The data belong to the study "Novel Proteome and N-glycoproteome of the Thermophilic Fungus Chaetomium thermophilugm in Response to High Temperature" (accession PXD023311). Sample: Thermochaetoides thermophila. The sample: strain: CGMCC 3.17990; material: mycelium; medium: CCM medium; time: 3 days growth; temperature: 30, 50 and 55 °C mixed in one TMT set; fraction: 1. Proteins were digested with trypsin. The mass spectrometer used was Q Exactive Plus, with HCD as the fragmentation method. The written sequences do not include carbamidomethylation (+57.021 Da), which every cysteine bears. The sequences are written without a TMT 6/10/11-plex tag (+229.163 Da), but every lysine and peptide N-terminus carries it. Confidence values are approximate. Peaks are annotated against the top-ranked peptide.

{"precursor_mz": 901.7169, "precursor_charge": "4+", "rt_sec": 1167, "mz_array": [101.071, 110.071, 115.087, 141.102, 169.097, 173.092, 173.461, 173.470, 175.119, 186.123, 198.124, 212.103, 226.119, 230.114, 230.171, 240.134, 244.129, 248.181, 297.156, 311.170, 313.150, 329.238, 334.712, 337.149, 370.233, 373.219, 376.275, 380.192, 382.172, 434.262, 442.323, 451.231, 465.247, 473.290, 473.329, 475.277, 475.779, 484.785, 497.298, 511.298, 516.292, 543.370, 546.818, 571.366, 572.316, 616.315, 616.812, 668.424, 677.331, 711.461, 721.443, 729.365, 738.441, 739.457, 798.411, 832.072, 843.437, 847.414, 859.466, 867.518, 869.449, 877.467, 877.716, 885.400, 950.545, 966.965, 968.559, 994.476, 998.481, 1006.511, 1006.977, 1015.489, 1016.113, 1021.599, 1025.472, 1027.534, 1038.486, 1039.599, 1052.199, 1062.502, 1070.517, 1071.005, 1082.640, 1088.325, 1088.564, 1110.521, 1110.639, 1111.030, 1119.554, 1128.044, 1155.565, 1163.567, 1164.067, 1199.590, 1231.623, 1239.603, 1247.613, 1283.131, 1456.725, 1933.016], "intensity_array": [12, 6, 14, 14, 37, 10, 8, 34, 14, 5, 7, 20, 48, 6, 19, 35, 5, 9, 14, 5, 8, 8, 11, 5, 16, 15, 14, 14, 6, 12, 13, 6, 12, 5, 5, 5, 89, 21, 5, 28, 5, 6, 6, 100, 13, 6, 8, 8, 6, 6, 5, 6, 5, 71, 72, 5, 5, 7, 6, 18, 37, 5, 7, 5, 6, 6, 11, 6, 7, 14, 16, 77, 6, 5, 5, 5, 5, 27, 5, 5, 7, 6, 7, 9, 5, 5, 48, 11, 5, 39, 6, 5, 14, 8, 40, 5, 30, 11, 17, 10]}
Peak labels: {"175.119": "y1", "373.219": "y3", "572.316": "y5", "798.411": "y7", "869.449": "y8", "1006.511": "y9", "1231.623": "y11", "616.315": "y11++", "1456.725": "y13", "966.965": "y18++", "1015.489": "y19++", "677.331": "y19+++", "1128.044": "y21++", "1163.567": "y22++", "1247.613": "y24++", "832.072": "y24+++", "1283.131": "y25++", "329.238": "b1", "442.323": "b2", "571.366": "b3", "668.424": "b4", "739.457": "b5", "867.518": "b6", "968.559": "b7", "1039.599": "b8", "1110.639": "b9", "1006.977": "y19-NH3++", "1070.517": "y20-H2O++", "1071.005": "y20-NH3++", "721.443": "b5-H2O", "950.545": "b7-H2O", "1021.599": "b8-H2O", "543.370": "a3", "711.461": "a5", "1082.640": "a9", "141.102": "PA-CO internal", "169.097": "PA internal", "173.092": "TA internal", "198.124": "PQ-CO internal", "212.103": "QT-H2O internal", "226.119": "PQ internal", "230.114": "QT internal", "240.134": "AAP internal", "244.129": "TAA internal", "297.156": "PAQ internal", "311.170": "AAPA internal", "313.150": "PQS internal", "451.231": "PQPQ internal", "465.247": "PAAPQ internal", "101.071": "immonium Q", "110.071": "immonium H", "230.171": "tag ion", "616.812": "y11++ isotope"}
Proposed sequence: VLEPAQTAAPAAPQPQSSSSPQPQHAPEAQPTR
Conf.: 0.99
Modifications: only the fixed ones; Elemental formula: C152[13C]4H248N45[15N]O52; Precursor mass error: +2.9 ppm; Explained intensity: 68%; Backbone bonds with an ion: 21 of 32; Taxon: Chaetomium thermophilum; Measured neutral mass: 3602.838 Da